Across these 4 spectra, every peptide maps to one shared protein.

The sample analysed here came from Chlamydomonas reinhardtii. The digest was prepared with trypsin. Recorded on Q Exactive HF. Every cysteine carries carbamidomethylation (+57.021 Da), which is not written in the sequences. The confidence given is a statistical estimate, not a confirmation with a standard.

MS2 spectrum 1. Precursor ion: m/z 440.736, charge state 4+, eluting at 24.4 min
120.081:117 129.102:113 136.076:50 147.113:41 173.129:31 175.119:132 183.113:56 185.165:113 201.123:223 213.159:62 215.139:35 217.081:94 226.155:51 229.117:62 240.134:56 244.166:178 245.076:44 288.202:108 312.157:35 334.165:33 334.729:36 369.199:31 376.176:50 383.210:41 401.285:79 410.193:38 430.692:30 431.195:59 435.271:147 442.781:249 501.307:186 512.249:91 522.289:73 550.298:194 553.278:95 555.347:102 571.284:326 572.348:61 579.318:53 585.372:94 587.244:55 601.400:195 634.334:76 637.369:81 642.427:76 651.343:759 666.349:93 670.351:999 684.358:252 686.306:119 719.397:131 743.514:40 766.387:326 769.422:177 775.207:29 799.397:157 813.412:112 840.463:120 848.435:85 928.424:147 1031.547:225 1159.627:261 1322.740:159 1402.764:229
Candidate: IDEEGRVIEFAEKPK [99%]
Assignments: immonium F = 120.081 | y(1)-H2O = 129.102 | y(1) = 147.113 | a(2) = 201.123 | y(2)-H2O = 226.155 | b(2) = 229.117 | y(2) = 244.166 | y(4) = 501.307 | y(9)-NH3 2+ = 522.289 | y(5) = 572.348 | y(11) 2+ = 637.369 | y(6) = 719.397 | b(7) = 799.397 | y(7) = 848.435 | y(12) = 1402.764

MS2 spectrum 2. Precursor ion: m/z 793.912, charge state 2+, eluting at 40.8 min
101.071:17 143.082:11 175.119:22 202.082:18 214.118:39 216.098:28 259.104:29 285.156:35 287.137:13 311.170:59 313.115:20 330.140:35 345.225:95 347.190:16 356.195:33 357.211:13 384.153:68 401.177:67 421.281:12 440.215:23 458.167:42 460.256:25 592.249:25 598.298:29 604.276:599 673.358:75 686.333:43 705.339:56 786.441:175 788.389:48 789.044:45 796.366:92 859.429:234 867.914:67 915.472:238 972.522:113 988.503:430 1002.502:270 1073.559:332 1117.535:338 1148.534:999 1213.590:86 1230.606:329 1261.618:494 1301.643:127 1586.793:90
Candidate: NSGAAITIAALPCAEK [99%]
Assignments: b(2) = 202.082 | int. SGA = 216.098 | b(3) = 259.104 | int. SGAA = 287.137 | b(4)-NH3 = 313.115 | b(4) = 330.140 | y(3) = 347.190 | int. AAIT = 357.211 | b(5)-NH3 = 384.153 | b(5) = 401.177 | int. PCAE = 458.167 | y(5) = 604.276 | y(7) = 788.389 | y(8) = 859.429 | y(9) = 972.522 | y(10) = 1073.559

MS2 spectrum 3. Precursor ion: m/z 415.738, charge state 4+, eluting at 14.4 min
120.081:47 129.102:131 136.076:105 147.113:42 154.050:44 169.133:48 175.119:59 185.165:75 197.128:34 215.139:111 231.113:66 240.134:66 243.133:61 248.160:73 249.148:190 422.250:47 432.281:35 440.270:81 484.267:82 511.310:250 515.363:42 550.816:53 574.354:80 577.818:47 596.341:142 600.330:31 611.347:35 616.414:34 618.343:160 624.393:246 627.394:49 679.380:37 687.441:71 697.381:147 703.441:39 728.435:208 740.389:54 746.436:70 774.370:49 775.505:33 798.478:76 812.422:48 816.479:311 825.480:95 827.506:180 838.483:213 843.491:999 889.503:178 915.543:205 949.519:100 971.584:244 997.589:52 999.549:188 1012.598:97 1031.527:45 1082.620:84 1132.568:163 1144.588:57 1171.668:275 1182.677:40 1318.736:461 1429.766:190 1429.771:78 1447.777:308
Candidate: VIEFAEKPKGEALTK [99%]
Assignments: immonium F = 120.081 | y(1)-H2O = 129.102 | y(1) = 147.113 | a(2) = 185.165 | int. LT-H2O = 197.128 | int. LT = 215.139 | int. IE = 243.133 | y(2) = 248.160 | y(8) 2+ = 422.250 | y(4) = 432.281 | y(10) 2+ = 550.816 | y(11)-NH3 2+ = 577.818 | int. PKGEAL = 596.341 | y(6)-H2O = 600.330 | y(6) = 618.343 | y(7)-H2O = 728.435 | y(7) = 746.436 | y(8)-H2O = 825.480 | y(8) = 843.491 | y(9) = 971.584 | y(10)-H2O = 1082.620 | y(11) = 1171.668 | y(12) = 1318.736 | y(13)-H2O = 1429.771 | y(13) = 1447.777
Likely also present: ILQDASTVIKR (3+), giving y(1) = 175.119 | y(4) = 515.363 | y(5) = 616.414 | y(6) = 703.441 | y(8) = 889.503

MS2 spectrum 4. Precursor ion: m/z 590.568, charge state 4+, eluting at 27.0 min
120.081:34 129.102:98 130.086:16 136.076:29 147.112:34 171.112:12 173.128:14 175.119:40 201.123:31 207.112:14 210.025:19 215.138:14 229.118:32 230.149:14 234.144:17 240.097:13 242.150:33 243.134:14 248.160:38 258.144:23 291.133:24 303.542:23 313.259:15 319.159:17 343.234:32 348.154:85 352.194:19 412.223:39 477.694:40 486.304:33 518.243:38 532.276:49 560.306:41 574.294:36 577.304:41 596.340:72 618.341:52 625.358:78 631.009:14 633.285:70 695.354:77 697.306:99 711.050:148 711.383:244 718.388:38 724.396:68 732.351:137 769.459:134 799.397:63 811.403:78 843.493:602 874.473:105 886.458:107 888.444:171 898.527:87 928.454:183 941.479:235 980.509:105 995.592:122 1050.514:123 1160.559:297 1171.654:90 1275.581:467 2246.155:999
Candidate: IDEEGRVIEFAEKPKGEALTK [99%]
Assignments: immonium F = 120.081 | y(1)-H2O = 129.102 | y(1)-NH3 = 130.086 | y(1) = 147.112 | a(2) = 201.123 | b(2) = 229.118 | y(2)-H2O = 230.149 | y(2) = 248.160 | y(3)-H2O = 343.234 | int. EFA = 348.154 | y(9) 2+ = 486.304 | int. PKGEAL = 596.340 | y(6) = 618.341 | y(19) 3+ = 711.050 | y(19) 3+ isotope = 711.383 | y(13) 2+ = 724.396 | b(7) = 799.397 | y(8) = 843.493 | y(11) = 1171.654 | y(20) = 2246.155

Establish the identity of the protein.
Glucose-1-phosphate adenylyltransferase (STA6, Q9LLL6).

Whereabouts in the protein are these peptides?
NSGAAITIAALPCAEK (225-240), IDEEGRVIEFAEKPK (250-264), IDEEGRVIEFAEKPKGEALTK (250-270), VIEFAEKPKGEALTK (256-270).

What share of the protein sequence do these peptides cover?
Residue count: 37 covered of 514 total (7%).